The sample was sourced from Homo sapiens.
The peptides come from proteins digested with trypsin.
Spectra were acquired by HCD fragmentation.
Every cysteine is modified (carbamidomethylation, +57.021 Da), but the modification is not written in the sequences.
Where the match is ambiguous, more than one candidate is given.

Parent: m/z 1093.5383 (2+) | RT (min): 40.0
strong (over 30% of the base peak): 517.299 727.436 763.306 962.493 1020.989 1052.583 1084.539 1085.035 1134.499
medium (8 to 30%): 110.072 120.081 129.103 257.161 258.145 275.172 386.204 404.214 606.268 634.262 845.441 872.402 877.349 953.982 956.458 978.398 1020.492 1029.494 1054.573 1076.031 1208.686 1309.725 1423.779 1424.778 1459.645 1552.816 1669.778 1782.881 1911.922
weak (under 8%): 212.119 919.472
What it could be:
- FDSFHENTRPPMPILEQK | 99%
Mods: none
Chemical formula: C98H148N26O29S
Precursor error: -0.3 ppm
Cleavages seen: 12 of 17
Source protein: Collagen alpha-1(XX) chain (COL20A1, Q9P218)
Location: 1210-1227
Precursor neutral mass: 2185.062 Da
Peak identities:
962.493: y16^2
1085.035: precursor-NH3^2
1052.583: y9
1134.499: b9
727.436: y6
1084.539: precursor-H2O^2
1020.989: b17^2 M+1
517.299: y4
763.306: b6
258.145: y2-NH3
634.262: b5
275.172: y2
845.441: y14^2
1020.492: b17^2
386.204: y3-H2O
956.458: b16^2
1459.645: b12
1424.778: y12 M+1
606.268: a5
1423.779: y12
1208.686: y10
877.349: b7
953.982: y16-NH3^2
257.161: y2-H2O
1552.816: y13
404.214: y3
110.072: imm(H)
978.398: b8
1669.778: b14
129.103: y1-H2O
120.081: imm(F)
1911.922: b16
1309.725: y11
1782.881: b15